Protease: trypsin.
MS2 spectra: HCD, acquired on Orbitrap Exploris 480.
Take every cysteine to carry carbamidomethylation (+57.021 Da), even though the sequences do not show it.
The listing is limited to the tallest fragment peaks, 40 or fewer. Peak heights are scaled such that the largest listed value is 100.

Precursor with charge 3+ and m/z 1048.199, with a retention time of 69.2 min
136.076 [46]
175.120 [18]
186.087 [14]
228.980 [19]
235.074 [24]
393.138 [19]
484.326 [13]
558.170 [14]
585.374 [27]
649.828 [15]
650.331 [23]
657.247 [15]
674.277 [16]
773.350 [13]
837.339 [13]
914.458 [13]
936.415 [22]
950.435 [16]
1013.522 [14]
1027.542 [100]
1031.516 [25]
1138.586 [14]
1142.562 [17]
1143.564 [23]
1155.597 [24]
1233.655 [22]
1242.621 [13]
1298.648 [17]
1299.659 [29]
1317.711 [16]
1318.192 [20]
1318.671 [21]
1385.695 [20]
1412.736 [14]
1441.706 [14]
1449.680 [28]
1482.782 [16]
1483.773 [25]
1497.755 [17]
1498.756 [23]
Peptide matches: {"AYQGHPFIVEVGLAYGGDIQPSEEPTVLR": "90%"}
Modified residues: none
Chemical formula: C143H216N36O44
Explained intensity: 53%
Bonds covered: 10 of 28
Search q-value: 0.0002
Measured neutral mass: 3141.575 Da
Peak identities: y1 (175.120), y5 (585.374), y9 (1027.542), y10 (1155.597), y14 (1497.755), b8 (914.458), b9 (1013.522), b10 (1142.562), b12 (1298.648), b12^2 (649.828), b14 (1482.782), y10-NH3 (1138.586), internal YGGD (393.138), immonium Y (136.076), b12^2+i (650.331), b10+i (1143.564), b14+i (1483.773), y14+i (1498.756)